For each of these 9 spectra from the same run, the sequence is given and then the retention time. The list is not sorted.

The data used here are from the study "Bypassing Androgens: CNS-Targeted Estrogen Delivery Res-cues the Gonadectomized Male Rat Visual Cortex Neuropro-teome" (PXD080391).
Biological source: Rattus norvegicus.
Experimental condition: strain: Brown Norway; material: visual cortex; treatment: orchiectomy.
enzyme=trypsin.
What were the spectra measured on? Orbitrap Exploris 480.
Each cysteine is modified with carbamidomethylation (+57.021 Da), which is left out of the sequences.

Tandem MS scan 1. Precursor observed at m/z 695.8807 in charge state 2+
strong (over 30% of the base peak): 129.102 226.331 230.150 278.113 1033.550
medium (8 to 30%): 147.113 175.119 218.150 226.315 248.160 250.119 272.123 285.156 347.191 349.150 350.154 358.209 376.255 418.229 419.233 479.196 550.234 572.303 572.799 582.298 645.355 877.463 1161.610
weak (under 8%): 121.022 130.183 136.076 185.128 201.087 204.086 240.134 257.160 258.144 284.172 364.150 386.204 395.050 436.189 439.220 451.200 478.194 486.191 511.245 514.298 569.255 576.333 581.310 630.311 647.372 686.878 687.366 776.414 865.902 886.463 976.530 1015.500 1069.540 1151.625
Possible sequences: {"TKQGVTEAAEKTK": "99%"}
Fragment matches: 147.113 (y1), 248.160 (y2), 376.255 (y3), 576.333 (y5), 647.372 (y6), 776.414 (y7), 877.463 (y8), 976.530 (y9), 1033.550 (y10), 1161.610 (y11), 581.310 (y11 2+), 645.355 (y12 2+), 230.150 (b2), 358.209 (b3), 514.298 (b5), 886.463 (b9), 1015.500 (b10), 572.303 (b11 2+), 129.102 (y1-H2O), 572.799 (y11-NH3 2+), 686.878 (precursor-H2O 2+), 687.366 (precursor-NH3 2+), 240.134 (int(GVT-H2O)), 258.144 (int(GVT)), 272.123 (int(EAA)), 285.156 (int(QGV)), 386.204 (int(QGVT))
Retention time: 9.7 min

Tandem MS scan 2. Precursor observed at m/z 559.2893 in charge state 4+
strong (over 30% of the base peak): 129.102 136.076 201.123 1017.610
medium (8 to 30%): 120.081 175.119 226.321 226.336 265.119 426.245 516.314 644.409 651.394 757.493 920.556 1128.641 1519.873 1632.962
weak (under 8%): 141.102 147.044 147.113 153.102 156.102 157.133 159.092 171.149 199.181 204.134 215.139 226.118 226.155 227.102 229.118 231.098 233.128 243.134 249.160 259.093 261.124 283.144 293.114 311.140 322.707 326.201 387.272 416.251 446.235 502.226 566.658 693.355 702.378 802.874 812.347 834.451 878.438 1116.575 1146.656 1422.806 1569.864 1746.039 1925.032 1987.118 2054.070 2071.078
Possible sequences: {"YEEDKFYLEPYLKEVIR": "99%"}
Fragment matches: 175.119 (y1), 387.272 (y3), 516.314 (y4), 644.409 (y5), 322.707 (y5 2+), 757.493 (y6), 920.556 (y7), 1017.610 (y8), 1146.656 (y9), 1422.806 (y11), 1569.864 (y12), 566.658 (y13 3+), 2071.078 (y16), 293.114 (b2), 812.347 (b6), 1128.641 (y9-H2O), 265.119 (a2), 215.139 (int(LE-CO)), 227.102 (int(EP)), 231.098 (int(EE-CO)), 233.128 (int(PY-CO)), 243.134 (int(LE)), 259.093 (int(EE)), 261.124 (int(PY)), 283.144 (int(FY-CO)), 311.140 (int(FY)), 120.081 (immonium F), 136.076 (immonium Y)
Probable co-eluting peptide: DIEEIIDELRAGKVPKPGPR (4+), giving 229.118 (b2), 426.245 (y4), 651.394 (y6), 1519.873 (y14), 1632.962 (y15), 1746.039 (y16)
Retention time: 78.9 min

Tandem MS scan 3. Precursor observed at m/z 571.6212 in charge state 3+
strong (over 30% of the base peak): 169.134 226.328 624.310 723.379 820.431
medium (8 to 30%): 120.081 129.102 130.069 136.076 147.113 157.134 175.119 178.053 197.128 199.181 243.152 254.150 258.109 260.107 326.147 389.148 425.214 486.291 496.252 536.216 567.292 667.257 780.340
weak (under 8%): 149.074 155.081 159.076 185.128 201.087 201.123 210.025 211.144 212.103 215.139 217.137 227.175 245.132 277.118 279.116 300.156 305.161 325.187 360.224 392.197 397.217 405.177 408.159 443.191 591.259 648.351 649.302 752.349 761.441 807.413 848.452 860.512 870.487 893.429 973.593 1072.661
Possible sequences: {"MQEFMILPVGASSFR": "99%"}
Fragment matches: 175.119 (y1), 496.252 (y4), 567.292 (y5), 624.310 (y6), 723.379 (y7), 820.431 (y8), 260.107 (b2), 389.148 (b3), 536.216 (b4), 667.257 (b5), 780.340 (b6), 893.429 (b7), 305.161 (y2-NH3), 392.197 (y3-NH3), 752.349 (a6), 159.076 (int(AS)), 169.134 (int(PV-CO)), 197.128 (int(PV)), 199.181 (int(IL-CO)), 211.144 (int(LP)), 217.137 (int(MI-CO)), 227.175 (int(IL)), 245.132 (int(MI)), 254.150 (int(PVG)), 258.109 (int(QE)), 277.118 (int(EF)), 279.116 (int(FM)), 325.187 (int(PVGA)), 405.177 (int(QEF)), 408.159 (int(EFM)), 120.081 (immonium F)
Retention time: 86.8 min

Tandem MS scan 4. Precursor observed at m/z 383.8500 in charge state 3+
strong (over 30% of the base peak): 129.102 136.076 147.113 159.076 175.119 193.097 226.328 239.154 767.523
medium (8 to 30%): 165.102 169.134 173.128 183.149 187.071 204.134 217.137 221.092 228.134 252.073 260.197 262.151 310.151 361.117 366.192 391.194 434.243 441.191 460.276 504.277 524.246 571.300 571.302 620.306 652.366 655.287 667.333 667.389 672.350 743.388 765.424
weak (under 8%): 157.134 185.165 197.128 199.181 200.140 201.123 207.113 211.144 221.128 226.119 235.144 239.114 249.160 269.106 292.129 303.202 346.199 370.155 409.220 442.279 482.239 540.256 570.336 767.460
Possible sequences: {"DAGYATHMVGK": "99%"}
Fragment matches: 147.113 (y1), 204.134 (y2), 303.202 (y3), 434.243 (y4), 571.302 (y5), 672.350 (y6), 743.388 (y7), 482.239 (y9 2+), 187.071 (b2), 129.102 (y1-H2O), 159.076 (a2), 292.129 (int(AGY)), 310.151 (int(ATH)), 370.155 (int(THM)), 441.191 (int(ATHM)), 136.076 (immonium Y)
Retention time: 30.4 min

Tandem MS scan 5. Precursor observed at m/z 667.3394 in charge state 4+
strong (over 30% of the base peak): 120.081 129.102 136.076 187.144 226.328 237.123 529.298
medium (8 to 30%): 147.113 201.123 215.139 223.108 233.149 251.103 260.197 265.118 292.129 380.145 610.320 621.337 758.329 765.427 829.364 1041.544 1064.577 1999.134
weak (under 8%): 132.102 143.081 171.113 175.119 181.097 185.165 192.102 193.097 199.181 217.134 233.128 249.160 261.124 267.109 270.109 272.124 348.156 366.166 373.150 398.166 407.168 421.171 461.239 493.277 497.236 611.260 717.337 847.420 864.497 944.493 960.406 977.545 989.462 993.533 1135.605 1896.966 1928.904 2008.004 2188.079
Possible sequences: {"TYTIYQELEKDFAAEVVHPGDLK": "99%"}
Fragment matches: 147.113 (y1), 260.197 (y2), 529.298 (y5), 765.427 (y7), 864.497 (y8), 993.533 (y9), 1064.577 (y10), 1135.605 (y11), 1896.966 (y17), 2188.079 (y19), 265.118 (b2), 366.166 (b3), 129.102 (y1-H2O), 2008.004 (y18-NH3), 348.156 (b3-H2O), 461.239 (b4-H2O), 237.123 (a2), 143.081 (int(AA)), 187.144 (int(TI-CO)), 215.139 (int(TI)), 270.109 (int(PGD)), 272.124 (int(AAE)), 292.129 (int(YQ)), 407.168 (int(HPGD)), 421.171 (int(YQE)), 120.081 (immonium F), 136.076 (immonium Y)
Retention time: 92.8 min

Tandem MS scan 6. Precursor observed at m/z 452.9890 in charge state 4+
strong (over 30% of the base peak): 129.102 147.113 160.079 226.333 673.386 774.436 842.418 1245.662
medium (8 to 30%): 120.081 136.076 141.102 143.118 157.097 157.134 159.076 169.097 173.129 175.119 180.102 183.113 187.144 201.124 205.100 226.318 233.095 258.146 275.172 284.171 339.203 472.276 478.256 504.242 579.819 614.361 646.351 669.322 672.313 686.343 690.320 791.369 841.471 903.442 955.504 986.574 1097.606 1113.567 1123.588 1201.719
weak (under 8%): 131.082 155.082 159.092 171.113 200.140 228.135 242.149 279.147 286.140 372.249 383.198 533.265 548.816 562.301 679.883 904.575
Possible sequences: {"QVKESNPALGIDCLHK": "99%"}
Fragment matches: 147.113 (y1), 284.171 (y2), 279.147 (y4 2+), 672.313 (y5), 842.418 (y7), 955.504 (y8), 478.256 (y8 2+), 1123.588 (y10), 562.301 (y10 2+), 228.135 (b2), 686.343 (b6), 129.102 (y1-H2O), 339.203 (b3-NH3), 669.322 (b6-NH3), 383.198 (b7-H2O 2+), 200.140 (a2), 242.149 (int(ALG)), 286.140 (int(GID))
Retention time: 39.7 min

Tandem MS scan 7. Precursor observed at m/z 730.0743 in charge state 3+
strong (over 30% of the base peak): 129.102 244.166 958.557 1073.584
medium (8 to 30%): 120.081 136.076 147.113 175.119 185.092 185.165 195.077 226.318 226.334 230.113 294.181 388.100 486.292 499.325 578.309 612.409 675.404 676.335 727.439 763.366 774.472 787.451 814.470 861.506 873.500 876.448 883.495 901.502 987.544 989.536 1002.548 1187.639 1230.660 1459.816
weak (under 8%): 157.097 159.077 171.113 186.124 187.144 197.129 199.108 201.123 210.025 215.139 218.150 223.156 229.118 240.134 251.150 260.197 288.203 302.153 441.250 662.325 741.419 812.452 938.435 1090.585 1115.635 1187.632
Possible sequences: {"KGSLLIDSSTIDPSVSKELAK": "99%"}
Fragment matches: 147.113 (y1), 218.150 (y2), 675.404 (y6), 774.472 (y7), 861.506 (y8), 958.557 (y9), 1073.584 (y10), 186.124 (b2), 499.325 (b5), 612.409 (b6), 727.439 (b7), 814.470 (b8), 901.502 (b9), 1002.548 (b10), 1115.635 (b11), 1230.660 (b12), 129.102 (y1-H2O), 201.123 (y2-NH3), 883.495 (b9-H2O), 873.500 (a9)
Retention time: 60.8 min

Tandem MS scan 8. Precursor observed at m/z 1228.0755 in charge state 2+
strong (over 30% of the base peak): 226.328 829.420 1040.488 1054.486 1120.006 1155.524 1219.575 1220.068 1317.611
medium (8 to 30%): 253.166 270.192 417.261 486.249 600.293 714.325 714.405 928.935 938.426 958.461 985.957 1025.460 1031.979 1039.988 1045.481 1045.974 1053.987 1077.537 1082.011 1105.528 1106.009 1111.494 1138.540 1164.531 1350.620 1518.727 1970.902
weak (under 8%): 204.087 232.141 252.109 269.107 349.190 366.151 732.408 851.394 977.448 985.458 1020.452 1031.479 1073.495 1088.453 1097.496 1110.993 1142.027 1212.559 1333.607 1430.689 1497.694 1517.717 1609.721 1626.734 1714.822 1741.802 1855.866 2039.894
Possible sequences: {"LRFPAEDEFPDLSSHNNHMAK": "99%"}
Fragment matches: 349.190 (y3), 486.249 (y4), 600.293 (y5), 851.394 (y7), 938.426 (y8), 1025.460 (y9), 1138.540 (y10), 1350.620 (y12), 1497.694 (y13), 1626.734 (y14), 270.192 (b2), 417.261 (b3), 829.420 (b7), 958.461 (b8), 1105.528 (b9), 1317.611 (b11), 1430.689 (b12), 1517.717 (b13), 1741.802 (b15), 1855.866 (b16), 985.458 (b17 2+), 1053.987 (b18 2+), 1333.607 (y12-NH3), 1609.721 (y14-NH3), 253.166 (b2-NH3), 1045.481 (b18-NH3 2+), 1110.993 (b19-NH3 2+), 1077.537 (a9), 1219.575 (precursor-NH3 2+), 252.109 (int(HN)), 269.107 (int(HM)), 366.151 (int(HNN)), 1045.974 (b18-NH3 2+ isotope), 1111.494 (b19-NH3 2+ isotope), 1220.068 (precursor-NH3 2+ isotope)
Retention time: 57.6 min

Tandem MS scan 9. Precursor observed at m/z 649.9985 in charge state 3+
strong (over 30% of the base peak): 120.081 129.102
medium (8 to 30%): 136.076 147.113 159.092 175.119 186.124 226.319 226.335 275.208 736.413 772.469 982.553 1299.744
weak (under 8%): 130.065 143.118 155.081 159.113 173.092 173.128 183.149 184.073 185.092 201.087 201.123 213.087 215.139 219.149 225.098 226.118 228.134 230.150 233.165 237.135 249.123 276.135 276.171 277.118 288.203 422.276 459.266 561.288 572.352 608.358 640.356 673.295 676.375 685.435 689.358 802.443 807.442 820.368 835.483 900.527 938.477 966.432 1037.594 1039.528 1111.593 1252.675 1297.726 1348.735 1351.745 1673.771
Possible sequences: {"GKFQDNFEFVQWFKK": "99%"}
Fragment matches: 147.113 (y1), 275.208 (y2), 422.276 (y3), 608.358 (y4), 736.413 (y5), 835.483 (y6), 982.553 (y7), 1111.593 (y8), 186.124 (b2), 966.432 (b8), 1673.771 (b13), 129.102 (y1-H2O), 673.295 (b6-NH3), 820.368 (b7-NH3), 120.081 (immonium F), 159.092 (immonium W)
Retention time: 74.7 min